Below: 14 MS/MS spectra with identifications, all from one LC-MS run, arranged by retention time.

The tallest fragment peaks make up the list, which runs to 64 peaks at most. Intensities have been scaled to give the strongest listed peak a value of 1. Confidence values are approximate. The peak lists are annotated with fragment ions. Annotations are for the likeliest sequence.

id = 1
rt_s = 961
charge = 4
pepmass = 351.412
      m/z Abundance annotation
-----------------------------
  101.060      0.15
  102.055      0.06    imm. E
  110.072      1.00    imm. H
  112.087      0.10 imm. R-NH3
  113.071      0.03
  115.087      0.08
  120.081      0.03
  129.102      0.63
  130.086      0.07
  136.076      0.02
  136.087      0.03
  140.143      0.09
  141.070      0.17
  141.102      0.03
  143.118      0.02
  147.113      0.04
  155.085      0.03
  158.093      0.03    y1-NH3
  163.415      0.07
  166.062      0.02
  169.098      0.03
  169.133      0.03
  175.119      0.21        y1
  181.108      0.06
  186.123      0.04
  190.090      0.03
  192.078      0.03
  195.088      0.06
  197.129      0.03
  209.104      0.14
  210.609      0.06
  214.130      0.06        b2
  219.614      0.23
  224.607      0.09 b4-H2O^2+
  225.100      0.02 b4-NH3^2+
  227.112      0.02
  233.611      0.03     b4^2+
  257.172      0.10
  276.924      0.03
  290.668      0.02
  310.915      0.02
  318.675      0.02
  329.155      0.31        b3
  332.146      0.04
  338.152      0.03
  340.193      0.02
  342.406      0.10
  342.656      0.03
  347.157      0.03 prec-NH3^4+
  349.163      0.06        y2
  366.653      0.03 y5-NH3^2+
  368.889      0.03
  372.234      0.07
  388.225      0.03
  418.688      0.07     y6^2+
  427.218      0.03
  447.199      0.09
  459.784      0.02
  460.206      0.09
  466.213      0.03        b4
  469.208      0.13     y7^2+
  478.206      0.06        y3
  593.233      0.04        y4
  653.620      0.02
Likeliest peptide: RGDHTSRDEC[+71.0371]R (confidence 0.90)
Neutral mass: 1401.619 Da

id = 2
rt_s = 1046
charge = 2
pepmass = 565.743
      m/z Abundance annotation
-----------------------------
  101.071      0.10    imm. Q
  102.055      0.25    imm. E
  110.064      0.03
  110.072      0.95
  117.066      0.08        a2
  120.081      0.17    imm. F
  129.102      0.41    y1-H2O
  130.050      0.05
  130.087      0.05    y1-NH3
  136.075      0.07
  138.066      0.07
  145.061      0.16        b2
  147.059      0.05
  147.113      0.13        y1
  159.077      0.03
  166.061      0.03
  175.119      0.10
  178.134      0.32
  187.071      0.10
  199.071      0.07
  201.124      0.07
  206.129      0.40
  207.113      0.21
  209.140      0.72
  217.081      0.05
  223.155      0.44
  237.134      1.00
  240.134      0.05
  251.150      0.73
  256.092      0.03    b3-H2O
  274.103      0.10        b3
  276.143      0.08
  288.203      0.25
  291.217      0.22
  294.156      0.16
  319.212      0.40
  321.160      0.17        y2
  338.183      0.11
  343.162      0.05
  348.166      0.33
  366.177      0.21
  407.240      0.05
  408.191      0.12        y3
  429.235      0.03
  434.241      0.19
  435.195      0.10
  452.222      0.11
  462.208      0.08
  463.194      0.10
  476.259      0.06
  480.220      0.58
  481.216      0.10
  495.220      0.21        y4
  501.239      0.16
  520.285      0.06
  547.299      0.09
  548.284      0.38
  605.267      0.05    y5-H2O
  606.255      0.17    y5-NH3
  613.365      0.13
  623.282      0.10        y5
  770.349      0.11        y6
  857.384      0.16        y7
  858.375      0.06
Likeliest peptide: SGESFQSSC[+71.0371]K (confidence 0.90)
Neutral mass: 1129.471 Da

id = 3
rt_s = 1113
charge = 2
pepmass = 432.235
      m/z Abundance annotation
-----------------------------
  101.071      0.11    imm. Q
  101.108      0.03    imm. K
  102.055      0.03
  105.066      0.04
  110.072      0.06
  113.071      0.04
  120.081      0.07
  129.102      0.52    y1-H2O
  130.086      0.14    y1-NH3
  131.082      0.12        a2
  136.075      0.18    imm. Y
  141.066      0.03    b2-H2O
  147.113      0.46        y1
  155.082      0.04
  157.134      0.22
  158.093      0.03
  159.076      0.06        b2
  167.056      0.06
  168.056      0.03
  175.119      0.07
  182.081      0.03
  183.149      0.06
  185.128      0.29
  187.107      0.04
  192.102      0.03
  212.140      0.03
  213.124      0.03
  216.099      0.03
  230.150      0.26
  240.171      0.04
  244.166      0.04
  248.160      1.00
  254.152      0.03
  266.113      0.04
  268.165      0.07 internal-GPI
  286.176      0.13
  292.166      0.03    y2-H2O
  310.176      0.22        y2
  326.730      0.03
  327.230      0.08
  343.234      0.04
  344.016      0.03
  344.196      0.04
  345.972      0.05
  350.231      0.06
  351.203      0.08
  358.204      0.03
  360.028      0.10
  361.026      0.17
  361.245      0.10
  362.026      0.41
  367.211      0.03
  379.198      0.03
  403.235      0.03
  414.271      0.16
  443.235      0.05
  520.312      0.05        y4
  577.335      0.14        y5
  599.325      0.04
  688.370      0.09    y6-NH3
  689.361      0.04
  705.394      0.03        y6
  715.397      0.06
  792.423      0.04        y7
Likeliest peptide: ASQGPIYK (confidence 0.99)
Mods: none; Explained intensity: 34%; Neutral mass: 862.455 Da; Order taken from the database: P5-I6

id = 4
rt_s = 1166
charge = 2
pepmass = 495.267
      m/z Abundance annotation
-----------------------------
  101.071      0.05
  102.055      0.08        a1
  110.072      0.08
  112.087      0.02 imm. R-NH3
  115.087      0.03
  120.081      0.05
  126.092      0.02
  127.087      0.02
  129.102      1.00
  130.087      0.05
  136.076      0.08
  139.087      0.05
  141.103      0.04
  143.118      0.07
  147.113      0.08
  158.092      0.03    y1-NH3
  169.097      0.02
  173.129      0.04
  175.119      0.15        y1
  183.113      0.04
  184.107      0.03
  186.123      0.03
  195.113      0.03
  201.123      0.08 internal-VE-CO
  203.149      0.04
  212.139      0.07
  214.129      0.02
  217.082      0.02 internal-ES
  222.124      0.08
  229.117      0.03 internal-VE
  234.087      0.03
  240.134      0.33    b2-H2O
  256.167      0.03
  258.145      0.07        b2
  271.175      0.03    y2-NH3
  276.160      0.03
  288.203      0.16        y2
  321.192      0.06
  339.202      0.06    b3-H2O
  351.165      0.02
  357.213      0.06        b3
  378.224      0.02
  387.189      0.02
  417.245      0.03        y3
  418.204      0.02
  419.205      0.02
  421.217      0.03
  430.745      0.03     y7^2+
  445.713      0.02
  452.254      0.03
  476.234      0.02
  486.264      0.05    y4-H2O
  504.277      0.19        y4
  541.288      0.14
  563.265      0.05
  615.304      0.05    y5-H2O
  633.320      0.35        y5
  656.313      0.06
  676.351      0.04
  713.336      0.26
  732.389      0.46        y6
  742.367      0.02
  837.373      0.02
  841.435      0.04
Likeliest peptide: EKVESELR (confidence 0.90)
Mods: none; Explained intensity: 43%; Neutral mass: 988.519 Da; Order taken from the database: none

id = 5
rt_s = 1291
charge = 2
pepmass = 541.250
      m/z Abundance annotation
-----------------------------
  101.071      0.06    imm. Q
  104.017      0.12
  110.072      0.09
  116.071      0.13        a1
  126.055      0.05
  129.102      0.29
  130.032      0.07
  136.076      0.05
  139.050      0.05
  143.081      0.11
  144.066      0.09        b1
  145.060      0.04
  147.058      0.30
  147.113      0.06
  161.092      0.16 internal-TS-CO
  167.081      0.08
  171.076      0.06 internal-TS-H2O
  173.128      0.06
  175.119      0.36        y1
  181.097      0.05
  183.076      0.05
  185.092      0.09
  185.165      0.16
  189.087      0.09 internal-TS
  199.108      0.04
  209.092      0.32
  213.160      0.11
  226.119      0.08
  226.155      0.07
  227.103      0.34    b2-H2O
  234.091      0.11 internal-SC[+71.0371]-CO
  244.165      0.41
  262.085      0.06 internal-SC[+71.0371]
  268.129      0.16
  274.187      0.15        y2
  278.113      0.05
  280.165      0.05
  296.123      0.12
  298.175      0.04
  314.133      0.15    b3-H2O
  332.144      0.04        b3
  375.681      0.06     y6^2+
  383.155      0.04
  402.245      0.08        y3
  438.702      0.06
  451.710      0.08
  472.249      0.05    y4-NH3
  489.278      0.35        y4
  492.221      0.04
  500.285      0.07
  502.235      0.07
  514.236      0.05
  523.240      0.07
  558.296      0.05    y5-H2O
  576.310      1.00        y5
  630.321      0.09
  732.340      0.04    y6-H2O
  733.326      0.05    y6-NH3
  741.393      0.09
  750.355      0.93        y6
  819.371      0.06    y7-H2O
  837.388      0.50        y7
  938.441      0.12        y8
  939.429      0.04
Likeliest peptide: [+42.0106]-TTSC[+71.0371]SSQVR (confidence 0.90)
Neutral mass: 1080.485 Da

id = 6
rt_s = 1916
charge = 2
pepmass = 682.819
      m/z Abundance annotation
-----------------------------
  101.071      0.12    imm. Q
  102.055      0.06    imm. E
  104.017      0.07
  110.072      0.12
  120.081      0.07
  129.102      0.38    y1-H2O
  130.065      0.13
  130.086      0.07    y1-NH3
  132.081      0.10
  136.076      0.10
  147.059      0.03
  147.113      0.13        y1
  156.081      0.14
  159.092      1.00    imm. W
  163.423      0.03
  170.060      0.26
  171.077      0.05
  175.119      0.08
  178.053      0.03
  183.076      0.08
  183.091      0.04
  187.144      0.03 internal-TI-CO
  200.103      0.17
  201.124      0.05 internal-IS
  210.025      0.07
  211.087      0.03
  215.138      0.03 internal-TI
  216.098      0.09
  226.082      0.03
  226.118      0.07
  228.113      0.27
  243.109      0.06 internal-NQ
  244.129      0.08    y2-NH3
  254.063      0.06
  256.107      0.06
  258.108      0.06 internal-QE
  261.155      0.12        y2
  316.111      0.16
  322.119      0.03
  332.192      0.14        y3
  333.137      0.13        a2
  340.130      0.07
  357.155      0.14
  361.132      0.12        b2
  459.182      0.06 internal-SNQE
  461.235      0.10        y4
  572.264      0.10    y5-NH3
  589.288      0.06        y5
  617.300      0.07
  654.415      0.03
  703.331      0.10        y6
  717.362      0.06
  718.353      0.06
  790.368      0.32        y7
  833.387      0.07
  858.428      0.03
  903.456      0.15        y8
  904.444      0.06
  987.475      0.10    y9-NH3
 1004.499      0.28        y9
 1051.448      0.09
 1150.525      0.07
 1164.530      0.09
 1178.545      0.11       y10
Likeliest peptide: WC[+71.0371]TISNQEANK (confidence 0.90)
Neutral mass: 1363.623 Da

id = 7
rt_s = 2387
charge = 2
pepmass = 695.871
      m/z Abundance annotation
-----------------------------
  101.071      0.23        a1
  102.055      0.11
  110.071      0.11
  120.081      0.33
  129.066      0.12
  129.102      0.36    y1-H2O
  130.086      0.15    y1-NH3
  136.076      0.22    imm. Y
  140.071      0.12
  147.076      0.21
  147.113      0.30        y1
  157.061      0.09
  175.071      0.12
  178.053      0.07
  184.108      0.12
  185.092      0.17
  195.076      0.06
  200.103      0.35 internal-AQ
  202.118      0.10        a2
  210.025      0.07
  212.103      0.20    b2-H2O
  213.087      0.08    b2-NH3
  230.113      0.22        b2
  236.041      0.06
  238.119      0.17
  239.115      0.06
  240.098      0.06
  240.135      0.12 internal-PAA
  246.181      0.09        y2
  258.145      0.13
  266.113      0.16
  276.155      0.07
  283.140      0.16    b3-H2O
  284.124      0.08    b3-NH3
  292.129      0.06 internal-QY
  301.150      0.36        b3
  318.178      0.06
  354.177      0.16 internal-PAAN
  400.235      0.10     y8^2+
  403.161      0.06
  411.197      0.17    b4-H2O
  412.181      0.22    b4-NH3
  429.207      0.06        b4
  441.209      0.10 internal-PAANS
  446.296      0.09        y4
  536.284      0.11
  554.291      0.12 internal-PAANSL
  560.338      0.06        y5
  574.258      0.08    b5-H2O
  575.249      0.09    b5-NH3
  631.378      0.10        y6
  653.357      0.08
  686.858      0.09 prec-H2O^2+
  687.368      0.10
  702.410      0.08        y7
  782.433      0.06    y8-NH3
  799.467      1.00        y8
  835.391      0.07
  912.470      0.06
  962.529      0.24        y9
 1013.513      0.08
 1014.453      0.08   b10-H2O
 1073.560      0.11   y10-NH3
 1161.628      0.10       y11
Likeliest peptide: QTAQYPAANSLVK (confidence 0.99)
Mods: none; Explained intensity: 67%; Neutral mass: 1389.727 Da; Order taken from the database: Q1-T2, S10-L11

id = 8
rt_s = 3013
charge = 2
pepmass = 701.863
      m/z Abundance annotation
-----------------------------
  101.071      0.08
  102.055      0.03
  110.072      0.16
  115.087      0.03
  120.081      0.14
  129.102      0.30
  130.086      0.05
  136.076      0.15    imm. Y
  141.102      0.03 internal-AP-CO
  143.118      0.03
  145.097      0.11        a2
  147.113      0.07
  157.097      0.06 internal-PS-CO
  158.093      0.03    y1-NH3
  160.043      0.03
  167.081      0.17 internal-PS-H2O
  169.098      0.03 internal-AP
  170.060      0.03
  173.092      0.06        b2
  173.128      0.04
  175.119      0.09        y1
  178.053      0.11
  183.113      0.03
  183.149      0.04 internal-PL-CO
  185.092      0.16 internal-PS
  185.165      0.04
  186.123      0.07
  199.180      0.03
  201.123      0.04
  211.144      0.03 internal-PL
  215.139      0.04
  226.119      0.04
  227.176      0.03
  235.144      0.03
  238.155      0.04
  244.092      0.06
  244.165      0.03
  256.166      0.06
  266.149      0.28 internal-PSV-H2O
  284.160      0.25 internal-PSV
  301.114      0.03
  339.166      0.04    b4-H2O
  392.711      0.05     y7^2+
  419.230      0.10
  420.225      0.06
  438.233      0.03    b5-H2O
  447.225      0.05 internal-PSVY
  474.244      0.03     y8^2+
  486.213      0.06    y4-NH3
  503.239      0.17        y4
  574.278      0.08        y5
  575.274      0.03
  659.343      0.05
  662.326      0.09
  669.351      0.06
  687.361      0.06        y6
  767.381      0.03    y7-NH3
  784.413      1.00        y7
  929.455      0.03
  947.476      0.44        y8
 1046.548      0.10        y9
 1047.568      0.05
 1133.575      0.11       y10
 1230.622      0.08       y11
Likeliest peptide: TAPSVYPLAPC[+71.0371]GR (confidence 0.90)
Neutral mass: 1401.711 Da

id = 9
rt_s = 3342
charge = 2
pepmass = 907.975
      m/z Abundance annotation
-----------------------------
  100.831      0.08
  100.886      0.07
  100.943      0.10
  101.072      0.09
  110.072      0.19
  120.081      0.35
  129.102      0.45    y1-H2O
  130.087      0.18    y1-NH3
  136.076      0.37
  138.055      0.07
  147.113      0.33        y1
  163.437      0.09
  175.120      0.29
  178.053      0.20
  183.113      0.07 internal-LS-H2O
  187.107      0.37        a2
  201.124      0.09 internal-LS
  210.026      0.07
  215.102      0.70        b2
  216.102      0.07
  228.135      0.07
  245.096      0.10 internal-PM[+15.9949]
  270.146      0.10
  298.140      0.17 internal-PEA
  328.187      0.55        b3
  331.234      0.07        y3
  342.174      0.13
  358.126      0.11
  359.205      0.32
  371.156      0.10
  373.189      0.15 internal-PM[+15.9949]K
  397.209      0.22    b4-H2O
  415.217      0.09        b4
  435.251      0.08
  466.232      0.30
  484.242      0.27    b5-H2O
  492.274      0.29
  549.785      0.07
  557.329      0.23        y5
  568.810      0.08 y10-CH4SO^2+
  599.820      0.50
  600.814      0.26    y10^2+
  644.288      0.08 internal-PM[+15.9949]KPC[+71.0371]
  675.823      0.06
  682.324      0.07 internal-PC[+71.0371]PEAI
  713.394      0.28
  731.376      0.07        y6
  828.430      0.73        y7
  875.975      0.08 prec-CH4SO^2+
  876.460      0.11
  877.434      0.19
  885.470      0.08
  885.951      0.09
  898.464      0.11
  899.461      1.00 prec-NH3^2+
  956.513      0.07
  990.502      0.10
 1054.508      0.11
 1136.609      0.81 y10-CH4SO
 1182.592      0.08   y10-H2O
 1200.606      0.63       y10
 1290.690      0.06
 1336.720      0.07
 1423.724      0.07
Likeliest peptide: DVLSSLPM[+15.9949]KPC[+71.0371]PEAIK (confidence 0.90)
Neutral mass: 1813.935 Da

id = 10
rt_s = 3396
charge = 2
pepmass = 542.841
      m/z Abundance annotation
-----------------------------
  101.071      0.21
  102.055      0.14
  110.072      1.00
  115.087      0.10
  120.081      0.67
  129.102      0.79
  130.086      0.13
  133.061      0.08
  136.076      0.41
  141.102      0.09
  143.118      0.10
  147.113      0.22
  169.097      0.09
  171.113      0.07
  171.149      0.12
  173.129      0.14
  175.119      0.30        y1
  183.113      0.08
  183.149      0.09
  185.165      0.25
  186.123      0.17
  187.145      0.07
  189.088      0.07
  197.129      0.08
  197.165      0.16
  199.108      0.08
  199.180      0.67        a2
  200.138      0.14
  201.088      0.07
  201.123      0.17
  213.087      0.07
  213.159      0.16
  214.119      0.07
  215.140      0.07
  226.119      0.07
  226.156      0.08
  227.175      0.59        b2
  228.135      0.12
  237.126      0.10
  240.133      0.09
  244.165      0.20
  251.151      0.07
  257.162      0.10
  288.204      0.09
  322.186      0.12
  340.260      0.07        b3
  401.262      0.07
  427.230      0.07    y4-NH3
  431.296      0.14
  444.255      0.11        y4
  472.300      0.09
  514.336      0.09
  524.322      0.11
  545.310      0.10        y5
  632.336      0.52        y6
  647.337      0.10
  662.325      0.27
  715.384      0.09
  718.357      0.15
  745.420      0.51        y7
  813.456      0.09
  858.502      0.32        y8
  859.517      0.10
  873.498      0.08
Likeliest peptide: LLILSTPTAR (confidence 0.99)
Mods: none; Explained intensity: 28%; Neutral mass: 1083.667 Da; Order taken from the database: P7-A9

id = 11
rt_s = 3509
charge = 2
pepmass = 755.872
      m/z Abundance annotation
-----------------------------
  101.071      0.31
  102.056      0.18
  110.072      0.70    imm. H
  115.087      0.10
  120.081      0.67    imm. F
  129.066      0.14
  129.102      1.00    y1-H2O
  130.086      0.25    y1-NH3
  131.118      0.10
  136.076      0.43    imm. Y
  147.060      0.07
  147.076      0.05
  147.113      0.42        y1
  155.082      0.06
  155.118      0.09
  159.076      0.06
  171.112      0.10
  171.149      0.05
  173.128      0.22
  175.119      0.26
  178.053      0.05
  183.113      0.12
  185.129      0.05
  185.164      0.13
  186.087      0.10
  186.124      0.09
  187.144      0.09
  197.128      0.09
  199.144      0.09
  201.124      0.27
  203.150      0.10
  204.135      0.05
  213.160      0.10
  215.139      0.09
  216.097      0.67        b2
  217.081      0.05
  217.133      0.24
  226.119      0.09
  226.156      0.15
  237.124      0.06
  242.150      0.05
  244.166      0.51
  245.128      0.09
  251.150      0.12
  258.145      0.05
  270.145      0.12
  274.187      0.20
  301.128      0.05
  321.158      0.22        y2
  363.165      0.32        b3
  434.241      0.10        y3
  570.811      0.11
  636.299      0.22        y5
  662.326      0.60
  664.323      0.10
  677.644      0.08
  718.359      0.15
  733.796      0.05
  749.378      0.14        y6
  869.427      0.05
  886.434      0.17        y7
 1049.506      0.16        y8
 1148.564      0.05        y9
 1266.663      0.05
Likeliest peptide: TNFVYHLSDLC[+71.0371]K (confidence 0.90)
Neutral mass: 1509.729 Da

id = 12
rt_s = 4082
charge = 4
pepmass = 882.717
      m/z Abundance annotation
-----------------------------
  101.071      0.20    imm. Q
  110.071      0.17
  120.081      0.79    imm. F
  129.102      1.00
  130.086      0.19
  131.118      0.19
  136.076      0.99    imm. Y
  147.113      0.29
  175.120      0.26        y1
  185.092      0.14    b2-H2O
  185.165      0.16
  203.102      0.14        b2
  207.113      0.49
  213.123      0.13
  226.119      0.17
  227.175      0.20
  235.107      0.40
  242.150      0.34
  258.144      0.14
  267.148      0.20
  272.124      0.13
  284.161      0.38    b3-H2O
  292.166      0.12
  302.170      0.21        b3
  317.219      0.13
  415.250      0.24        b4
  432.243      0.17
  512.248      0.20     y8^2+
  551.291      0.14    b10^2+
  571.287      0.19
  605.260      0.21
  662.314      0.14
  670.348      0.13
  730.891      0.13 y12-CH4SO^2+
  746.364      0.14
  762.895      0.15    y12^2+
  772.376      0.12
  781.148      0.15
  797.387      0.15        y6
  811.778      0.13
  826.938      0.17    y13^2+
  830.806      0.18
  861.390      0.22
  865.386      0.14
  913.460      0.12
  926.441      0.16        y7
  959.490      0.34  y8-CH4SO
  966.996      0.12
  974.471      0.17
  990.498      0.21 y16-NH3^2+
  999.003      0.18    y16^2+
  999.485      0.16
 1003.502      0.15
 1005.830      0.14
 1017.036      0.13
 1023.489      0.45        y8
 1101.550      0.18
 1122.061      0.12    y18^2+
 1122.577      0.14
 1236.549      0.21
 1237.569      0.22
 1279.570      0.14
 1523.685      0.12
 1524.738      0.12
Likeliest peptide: TTVLVKNEESLAFVQTDKPIYKPEQTVM(+15.99)FR (confidence 0.90)
Mods: oxidation on M28; Explained intensity: 40%; Neutral mass: 3526.839 Da; Order taken from the database: V5-S10, L11-A12, F13-V14, Q15-D17, P19-K22, Q25-F29

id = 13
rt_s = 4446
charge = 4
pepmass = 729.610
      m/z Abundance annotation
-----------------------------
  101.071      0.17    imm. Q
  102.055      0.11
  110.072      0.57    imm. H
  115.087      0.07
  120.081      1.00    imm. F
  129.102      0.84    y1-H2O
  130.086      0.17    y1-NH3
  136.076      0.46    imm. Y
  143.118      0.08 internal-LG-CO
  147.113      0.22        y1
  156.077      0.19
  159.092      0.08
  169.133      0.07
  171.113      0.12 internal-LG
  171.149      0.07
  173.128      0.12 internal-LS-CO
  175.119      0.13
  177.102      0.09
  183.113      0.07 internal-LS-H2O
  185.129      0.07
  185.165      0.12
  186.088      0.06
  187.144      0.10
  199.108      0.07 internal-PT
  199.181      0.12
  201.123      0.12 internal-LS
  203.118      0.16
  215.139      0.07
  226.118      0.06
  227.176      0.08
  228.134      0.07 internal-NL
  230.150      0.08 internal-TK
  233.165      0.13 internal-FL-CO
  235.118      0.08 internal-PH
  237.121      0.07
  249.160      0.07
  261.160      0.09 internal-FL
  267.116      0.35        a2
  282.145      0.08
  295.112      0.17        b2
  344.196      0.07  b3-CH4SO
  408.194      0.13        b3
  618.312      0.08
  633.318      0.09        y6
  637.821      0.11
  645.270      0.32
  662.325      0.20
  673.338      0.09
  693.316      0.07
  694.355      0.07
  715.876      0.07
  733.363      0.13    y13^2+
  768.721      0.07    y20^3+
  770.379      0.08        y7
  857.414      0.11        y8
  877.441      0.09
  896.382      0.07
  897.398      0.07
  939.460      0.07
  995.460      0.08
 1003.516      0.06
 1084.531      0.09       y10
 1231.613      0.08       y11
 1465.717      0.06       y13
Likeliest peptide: M(+15.99)FLGFPTTKTYFPHFNLSHGSDQVK (confidence 0.90)
Mods: oxidation on M1; Explained intensity: 64%; Neutral mass: 2914.411 Da; Order taken from the database: M1-F2, G4-F5, P6-F12, P13-H14, N16-L17, G20-V24

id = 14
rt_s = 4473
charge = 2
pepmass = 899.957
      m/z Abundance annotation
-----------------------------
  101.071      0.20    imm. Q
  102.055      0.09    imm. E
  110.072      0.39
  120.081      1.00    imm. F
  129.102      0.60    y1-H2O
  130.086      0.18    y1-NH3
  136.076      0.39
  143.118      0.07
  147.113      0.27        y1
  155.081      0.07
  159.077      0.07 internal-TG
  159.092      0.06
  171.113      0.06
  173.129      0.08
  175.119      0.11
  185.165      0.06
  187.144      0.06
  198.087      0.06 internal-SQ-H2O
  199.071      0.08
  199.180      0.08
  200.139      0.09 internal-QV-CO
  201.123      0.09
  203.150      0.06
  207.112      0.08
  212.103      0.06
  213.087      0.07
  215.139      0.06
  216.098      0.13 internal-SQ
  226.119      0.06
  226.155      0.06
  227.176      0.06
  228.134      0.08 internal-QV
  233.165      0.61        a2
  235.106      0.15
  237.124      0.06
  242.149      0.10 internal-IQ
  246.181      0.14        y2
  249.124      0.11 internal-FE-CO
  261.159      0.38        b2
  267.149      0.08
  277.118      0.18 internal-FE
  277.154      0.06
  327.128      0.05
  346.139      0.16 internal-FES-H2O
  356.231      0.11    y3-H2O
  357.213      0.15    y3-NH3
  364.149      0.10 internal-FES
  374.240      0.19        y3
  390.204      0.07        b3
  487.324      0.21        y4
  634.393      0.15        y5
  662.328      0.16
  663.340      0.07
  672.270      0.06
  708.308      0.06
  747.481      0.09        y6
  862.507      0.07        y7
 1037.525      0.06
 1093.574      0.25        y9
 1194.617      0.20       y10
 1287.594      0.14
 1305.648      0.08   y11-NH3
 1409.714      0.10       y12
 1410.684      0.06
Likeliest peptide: IFESQTGC[+71.0371]DLFIQVK (confidence 0.90)
Neutral mass: 1797.899 Da

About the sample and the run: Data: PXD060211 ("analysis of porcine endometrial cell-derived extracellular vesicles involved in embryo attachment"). Sample origin: Sus scrofa domesticus. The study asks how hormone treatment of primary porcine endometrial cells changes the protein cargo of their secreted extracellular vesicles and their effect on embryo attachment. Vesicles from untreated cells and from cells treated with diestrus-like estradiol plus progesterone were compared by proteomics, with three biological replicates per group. Recorded for this sample: strain: primary endometrial cells; material: extracellular vesicles from cell culture medium; medium: DMEM without fetal bovine serum. The proteins underwent trypsin digestion. Data were collected on Q Exactive.